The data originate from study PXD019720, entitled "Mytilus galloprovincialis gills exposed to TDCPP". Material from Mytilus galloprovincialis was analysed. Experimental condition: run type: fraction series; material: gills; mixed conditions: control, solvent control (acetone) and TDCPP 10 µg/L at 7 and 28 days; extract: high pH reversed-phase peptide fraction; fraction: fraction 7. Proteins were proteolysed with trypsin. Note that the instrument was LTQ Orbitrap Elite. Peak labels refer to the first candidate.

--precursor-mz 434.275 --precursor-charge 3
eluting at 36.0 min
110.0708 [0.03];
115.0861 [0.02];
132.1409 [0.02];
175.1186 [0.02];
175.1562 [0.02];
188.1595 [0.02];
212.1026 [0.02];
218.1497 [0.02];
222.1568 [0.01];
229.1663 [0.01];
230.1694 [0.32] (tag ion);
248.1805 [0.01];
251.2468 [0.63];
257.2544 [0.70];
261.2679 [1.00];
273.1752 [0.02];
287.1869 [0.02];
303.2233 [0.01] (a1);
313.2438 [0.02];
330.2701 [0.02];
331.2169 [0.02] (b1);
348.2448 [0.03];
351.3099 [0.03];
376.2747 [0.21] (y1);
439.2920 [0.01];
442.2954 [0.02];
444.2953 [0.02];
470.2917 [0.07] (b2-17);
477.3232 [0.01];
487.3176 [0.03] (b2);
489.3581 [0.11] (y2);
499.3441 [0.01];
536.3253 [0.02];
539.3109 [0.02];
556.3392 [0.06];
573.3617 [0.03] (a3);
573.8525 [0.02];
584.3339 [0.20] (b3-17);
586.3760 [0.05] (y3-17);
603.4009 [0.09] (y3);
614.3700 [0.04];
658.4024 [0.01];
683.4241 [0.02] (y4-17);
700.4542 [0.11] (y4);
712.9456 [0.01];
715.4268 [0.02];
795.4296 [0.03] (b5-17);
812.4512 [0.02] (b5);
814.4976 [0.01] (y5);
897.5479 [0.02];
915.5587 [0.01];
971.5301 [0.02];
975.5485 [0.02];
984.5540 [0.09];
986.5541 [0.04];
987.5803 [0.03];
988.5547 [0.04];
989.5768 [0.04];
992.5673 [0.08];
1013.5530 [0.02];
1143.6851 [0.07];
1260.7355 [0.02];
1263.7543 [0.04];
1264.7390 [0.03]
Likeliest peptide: [+229.1629]-TRNPNLK[+229.1629] [99%]
Monoisotopic mass: 1299.8029 Da; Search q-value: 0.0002; Protein: Chitinase (MGAL_10B011219, A0A8B6E560); Protein's organism: Mytilus galloprovincialis; Observed mass: 1299.803 Da; Residues the ladder does not order: none